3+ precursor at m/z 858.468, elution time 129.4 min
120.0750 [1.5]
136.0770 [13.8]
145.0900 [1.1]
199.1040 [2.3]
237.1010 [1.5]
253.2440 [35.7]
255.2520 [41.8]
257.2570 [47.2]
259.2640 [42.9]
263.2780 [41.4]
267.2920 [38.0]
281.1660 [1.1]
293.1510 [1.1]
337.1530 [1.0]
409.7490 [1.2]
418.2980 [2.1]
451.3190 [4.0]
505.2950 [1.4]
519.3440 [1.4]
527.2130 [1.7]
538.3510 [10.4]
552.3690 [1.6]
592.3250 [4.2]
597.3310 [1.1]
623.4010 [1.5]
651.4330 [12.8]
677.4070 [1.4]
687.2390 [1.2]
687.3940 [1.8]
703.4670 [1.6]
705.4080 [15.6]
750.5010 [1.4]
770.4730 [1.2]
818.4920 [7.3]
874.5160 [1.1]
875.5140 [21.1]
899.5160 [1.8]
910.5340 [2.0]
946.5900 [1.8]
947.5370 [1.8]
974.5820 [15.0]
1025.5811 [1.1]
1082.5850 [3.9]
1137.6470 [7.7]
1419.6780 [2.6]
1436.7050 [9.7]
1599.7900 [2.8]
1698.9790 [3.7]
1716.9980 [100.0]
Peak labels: 875.5140 -> b_6; 705.4080 -> b_4; 974.5820 -> b_7; 136.0770 -> immonium Y; 651.4330 -> y_3; 538.3510 -> y_2; 1137.6470 -> b_8; 818.4920 -> b_5; 592.3250 -> b_3; 451.3190 -> y_1; 1082.5850 -> y_7; 1599.7900 -> y_11; 910.5340 -> y_5; 946.5900 -> a_7; 687.3940 -> b_4-H2O; 750.5010 -> y_4; 505.2950 -> b_2; 687.2390 -> int PEQGDC[Carbamidomethyl]
Top candidate: [TMTpro]-AESLIGVYPEQGDC[Carbamidomethyl]VISK[TMTpro]
Match probability: 0.99
Mods: a TMTpro tag on the N-terminus, carbamidomethylation on C14 and a TMTpro tag on K18; Elemental formula: C101[13C]14H187N23[15N]4O36S; Theoretical neutral mass: 2572.3704 Da; Intensity explained: 25%; Bond coverage: 13 of 17

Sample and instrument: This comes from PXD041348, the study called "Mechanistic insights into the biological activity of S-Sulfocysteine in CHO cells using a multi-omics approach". The sample was obtained from Cricetulus griseus. Sample conditions: run type: fraction series; strain: CHO-K1 GS; material: cells; extract: tryptic peptides, high pH reversed-phase fraction; fraction: fraction 3. Enzyme used for proteolysis: trypsin. What were the spectra measured on? timsTOF Pro.